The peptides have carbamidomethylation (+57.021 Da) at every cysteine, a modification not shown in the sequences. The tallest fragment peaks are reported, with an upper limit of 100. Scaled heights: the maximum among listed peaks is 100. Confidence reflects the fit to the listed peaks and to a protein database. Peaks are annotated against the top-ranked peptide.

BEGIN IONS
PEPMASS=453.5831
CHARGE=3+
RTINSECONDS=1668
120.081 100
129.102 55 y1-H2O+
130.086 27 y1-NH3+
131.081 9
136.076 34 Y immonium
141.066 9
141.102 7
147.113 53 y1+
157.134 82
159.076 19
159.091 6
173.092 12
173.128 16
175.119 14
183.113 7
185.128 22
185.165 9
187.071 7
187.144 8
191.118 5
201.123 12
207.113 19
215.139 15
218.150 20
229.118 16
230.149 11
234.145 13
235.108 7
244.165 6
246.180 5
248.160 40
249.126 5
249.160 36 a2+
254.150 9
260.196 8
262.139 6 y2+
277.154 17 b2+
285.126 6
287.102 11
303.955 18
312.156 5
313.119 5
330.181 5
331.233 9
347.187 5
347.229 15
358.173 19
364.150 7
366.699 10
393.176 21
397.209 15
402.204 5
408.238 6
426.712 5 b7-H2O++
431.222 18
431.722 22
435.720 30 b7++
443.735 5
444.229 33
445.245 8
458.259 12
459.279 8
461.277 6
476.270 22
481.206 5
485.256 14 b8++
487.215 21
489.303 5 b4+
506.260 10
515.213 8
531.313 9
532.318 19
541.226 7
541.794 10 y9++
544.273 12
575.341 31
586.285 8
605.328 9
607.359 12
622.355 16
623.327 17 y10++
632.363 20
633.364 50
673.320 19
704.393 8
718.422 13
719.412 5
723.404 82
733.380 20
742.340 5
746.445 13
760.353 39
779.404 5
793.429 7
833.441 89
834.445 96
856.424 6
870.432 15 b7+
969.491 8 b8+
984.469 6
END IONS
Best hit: IYIVHDEVKDK
Probability: 95%
Other contenders: -
Mods: none
Calculated monoisotopic mass: 1357.7242 Da
Share of listed intensity explained: 19%
Bond coverage: 7 of 10
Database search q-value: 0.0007
Species: Homo sapiens
Measured neutral mass: 1357.727 Da
Cleavage: one end was not made by the enzyme
Residues the ladder does not order: I3-V4, H5-E7

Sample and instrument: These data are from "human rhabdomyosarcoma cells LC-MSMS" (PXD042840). Species: Homo sapiens. The sample: strain: RD cell line; EV-A71 strain H; material: cells; medium: DMEM with 2% FBS; treatment: EV-A71 infection + vehicle (PBS); dose: MOI 0.01; time: 24 h. The enzyme used for digestion was trypsin. The spectra come from Q Exactive HF, and fragmentation was by HCD.